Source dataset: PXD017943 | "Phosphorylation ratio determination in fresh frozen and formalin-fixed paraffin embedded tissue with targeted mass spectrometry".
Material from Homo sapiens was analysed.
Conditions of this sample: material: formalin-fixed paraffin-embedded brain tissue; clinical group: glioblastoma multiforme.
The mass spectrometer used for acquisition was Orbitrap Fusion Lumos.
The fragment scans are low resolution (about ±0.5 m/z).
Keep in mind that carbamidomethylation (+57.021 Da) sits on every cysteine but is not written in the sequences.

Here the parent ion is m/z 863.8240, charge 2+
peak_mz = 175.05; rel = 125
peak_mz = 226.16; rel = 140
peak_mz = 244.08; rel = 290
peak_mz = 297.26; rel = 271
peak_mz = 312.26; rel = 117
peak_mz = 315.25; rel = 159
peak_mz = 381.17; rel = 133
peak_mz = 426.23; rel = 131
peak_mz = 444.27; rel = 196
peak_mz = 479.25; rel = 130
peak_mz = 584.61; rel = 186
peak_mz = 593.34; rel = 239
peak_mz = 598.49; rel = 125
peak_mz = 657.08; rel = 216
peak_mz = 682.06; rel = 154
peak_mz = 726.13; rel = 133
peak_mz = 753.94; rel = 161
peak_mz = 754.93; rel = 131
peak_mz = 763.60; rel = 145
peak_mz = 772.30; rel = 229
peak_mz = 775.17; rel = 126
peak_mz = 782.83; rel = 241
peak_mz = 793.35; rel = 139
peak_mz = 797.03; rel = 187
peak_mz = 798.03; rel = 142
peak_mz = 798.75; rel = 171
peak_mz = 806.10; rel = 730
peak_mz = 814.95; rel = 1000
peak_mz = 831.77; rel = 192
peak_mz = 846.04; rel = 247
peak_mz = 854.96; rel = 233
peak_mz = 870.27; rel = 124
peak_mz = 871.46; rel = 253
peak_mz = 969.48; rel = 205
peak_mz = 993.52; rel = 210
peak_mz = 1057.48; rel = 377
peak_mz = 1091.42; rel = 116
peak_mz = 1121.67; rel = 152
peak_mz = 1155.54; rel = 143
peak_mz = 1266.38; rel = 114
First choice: ENAEQGEVDM[+15.9949]ES[+79.9663]HR
Posterior probability: 99%
Explained intensity: 47%
Bond coverage: 8 of 13
Protein match: CD99 antigen (CD99, P14209)
Residues: 157-170
Protein's organism: Homo sapiens
Neutral mass: 1725.633 Da
Residues whose order the peaks leave open: E1-N2, G6-E7, D9-E11, H13-R14
Marked peaks:
peak_mz = 175.05; rel = 125; label = n/a
peak_mz = 226.16; rel = 140; label = b2-18
peak_mz = 244.08; rel = 290; label = b2
peak_mz = 297.26; rel = 271; label = b3-18
peak_mz = 312.26; rel = 117; label = y2
peak_mz = 315.25; rel = 159; label = b3
peak_mz = 381.17; rel = 133; label = n/a
peak_mz = 426.23; rel = 131; label = b4-18
peak_mz = 444.27; rel = 196; label = b4
peak_mz = 479.25; rel = 130; label = y3
peak_mz = 584.61; rel = 186; label = n/a
peak_mz = 593.34; rel = 239; label = y10-98^2+
peak_mz = 598.49; rel = 125; label = n/a
peak_mz = 657.08; rel = 216; label = n/a
peak_mz = 682.06; rel = 154; label = n/a
peak_mz = 726.13; rel = 133; label = n/a
peak_mz = 753.94; rel = 161; label = n/a
peak_mz = 754.93; rel = 131; label = n/a
peak_mz = 763.60; rel = 145; label = n/a
peak_mz = 772.30; rel = 229; label = n/a
peak_mz = 775.17; rel = 126; label = n/a
peak_mz = 782.83; rel = 241; label = n/a
peak_mz = 793.35; rel = 139; label = n/a
peak_mz = 797.03; rel = 187; label = n/a
peak_mz = 798.03; rel = 142; label = n/a
peak_mz = 798.75; rel = 171; label = n/a
peak_mz = 806.10; rel = 730; label = n/a
peak_mz = 814.95; rel = 1000; label = parent-98^2+
peak_mz = 831.77; rel = 192; label = n/a
peak_mz = 846.04; rel = 247; label = n/a
peak_mz = 854.96; rel = 233; label = parent-18^2+
peak_mz = 870.27; rel = 124; label = y6
peak_mz = 871.46; rel = 253; label = y7-98
peak_mz = 969.48; rel = 205; label = y7
peak_mz = 993.52; rel = 210; label = n/a
peak_mz = 1057.48; rel = 377; label = y9-98
peak_mz = 1091.42; rel = 116; label = n/a
peak_mz = 1121.67; rel = 152; label = n/a
peak_mz = 1155.54; rel = 143; label = y9
peak_mz = 1266.38; rel = 114; label = n/a